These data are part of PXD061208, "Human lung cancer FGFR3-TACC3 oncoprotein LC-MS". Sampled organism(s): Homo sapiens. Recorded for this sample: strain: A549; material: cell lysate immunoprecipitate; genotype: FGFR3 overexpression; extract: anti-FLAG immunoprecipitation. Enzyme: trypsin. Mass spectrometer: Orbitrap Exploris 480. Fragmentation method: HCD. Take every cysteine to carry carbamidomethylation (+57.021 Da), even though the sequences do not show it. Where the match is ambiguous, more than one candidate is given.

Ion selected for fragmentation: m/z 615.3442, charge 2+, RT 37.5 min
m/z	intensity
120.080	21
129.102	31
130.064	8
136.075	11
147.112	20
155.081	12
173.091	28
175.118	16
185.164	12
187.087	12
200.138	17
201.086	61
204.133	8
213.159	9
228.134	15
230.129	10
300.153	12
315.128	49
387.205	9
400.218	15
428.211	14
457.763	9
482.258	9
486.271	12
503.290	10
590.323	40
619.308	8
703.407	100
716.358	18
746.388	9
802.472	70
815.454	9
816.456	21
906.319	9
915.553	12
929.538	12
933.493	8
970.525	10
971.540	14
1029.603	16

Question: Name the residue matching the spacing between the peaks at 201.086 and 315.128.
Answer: Peak-to-peak difference 114.042; matches asparagine (N), residue mass 114.043.

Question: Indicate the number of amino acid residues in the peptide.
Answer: 11 residues long.

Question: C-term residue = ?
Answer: Arginine (R).

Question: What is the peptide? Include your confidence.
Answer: AENLVLSTNLR [99%]

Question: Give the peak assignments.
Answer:
173.091: a2
175.118: y1
185.164: int(LV-CO)
200.138: int(NL-CO)
201.086: b2
213.159: int(LV)
228.134: int(NL)
315.128: b3
400.218: a4
428.211: b4
503.290: y4
590.323: y5
703.407: y6
802.472: y7
915.553: y8
1029.603: y9

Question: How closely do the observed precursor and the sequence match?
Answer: m/z (calc) = 615.3461; error = -3.0 ppm.

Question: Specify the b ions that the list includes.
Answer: b2, b3 and b4.

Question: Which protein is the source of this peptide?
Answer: Centromere protein F (CENPF, P49454), residues 1444 to 1454.

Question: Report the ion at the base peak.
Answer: Peak at m/z 703.407, assigned y6: the last 6 residues (LSTNLR), charge 1+.